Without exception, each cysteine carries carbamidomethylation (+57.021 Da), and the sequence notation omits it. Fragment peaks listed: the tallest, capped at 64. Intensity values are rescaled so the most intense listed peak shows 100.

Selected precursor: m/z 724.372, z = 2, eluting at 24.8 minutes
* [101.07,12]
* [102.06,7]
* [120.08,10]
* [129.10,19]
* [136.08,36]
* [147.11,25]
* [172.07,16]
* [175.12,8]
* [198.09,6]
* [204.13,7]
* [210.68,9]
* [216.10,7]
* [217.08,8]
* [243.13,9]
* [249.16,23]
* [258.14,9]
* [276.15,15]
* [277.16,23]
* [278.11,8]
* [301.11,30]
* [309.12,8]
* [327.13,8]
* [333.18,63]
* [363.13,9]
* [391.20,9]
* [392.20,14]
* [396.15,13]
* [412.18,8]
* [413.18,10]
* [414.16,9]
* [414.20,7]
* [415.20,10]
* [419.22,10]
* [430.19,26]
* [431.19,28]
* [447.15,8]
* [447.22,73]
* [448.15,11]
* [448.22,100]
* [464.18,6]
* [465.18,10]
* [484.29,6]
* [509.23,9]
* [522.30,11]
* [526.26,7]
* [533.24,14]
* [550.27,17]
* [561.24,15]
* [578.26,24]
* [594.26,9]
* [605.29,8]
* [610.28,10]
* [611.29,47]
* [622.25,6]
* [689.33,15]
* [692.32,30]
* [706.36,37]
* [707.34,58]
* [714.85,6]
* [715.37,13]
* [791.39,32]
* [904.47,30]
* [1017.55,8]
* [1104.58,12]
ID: QSQSIIVSGESGAGK
Confidence: 99%
Close rivals: none
PTMs: none; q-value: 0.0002; From protein: Unconventional myosin-VI-like isoform X1 (LOC116306798, A0A6P8J413); Measured neutral mass: 1446.729 Da; Order not shown by the fragments: Q1-S2, G9-E10, S11-A13
Fragment annotation: [(101.07, "a1+"), (102.06, "E immonium"), (129.10, "y1-H2O+"), (147.11, "y1+"), (198.09, "b2-H2O+"), (204.13, "y2+"), (216.10, "b2+"), (258.14, "y3-NH3+"), (327.13, "b3-NH3+"), (414.16, "b4-NH3+"), (419.22, "y5+"), (526.26, "b5-H2O+"), (605.29, "y7+"), (692.32, "y8+"), (715.37, "prec-H2O++"), (791.39, "y9+"), (904.47, "y10+"), (1017.55, "y11+"), (1104.58, "y12+")]

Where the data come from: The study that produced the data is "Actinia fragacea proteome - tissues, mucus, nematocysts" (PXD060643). The sample is from Actinia fragacea. Experimental condition: material: nematocysts; extract: SDT buffer protein extract, trypsin digest. The digest was prepared with trypsin. Spectra from Q Exactive HF.